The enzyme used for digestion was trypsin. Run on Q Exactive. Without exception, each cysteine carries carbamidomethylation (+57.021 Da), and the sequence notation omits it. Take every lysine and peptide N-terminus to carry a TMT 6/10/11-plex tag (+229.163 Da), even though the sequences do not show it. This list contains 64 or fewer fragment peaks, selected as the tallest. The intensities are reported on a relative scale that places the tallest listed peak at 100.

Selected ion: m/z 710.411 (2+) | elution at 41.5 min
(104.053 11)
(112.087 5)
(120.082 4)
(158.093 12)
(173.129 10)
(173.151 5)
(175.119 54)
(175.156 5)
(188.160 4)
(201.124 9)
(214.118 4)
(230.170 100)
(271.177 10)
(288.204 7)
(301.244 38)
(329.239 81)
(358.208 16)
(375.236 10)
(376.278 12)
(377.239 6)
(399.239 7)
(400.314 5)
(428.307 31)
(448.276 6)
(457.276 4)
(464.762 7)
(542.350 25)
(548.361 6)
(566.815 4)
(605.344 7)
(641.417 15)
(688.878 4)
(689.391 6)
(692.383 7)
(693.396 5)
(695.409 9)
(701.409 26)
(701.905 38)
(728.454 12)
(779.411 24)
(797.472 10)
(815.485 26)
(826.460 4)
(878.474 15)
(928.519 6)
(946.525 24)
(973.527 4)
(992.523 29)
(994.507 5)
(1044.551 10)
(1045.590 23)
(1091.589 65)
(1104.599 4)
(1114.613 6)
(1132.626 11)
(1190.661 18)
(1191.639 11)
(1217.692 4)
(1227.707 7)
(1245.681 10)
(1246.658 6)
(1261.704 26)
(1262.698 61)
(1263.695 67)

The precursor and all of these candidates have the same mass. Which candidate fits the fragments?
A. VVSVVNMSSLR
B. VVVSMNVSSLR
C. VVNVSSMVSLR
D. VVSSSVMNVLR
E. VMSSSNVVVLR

Answer: C

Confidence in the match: 99%
Peak assignments:
y1	175.12
y2	288.20
y3	375.24
y5	605.34
y6	692.38
y7	779.41
y8	878.47
y9	992.52
y10	1091.59
b1	329.24
b2	428.31
b3	542.35
b4	641.42
b5	728.45
b6	815.49
b7	946.53
b8	1045.59
b9	1132.63
y1-NH3	158.09
y2-NH3	271.18
y3-NH3	358.21
y4-NH3	457.28
b6-H2O	797.47
b7-H2O	928.52
b9-H2O	1114.61
b10-H2O	1227.71
a1	301.24
a2	400.31
precursor-H2O^2	701.41
precursor-NH3^2	701.91
internal SL-CO	173.13
internal SL	201.12
internal VN	214.12
imm. M	104.05
imm. R-NH3	112.09
cleaved tag	230.17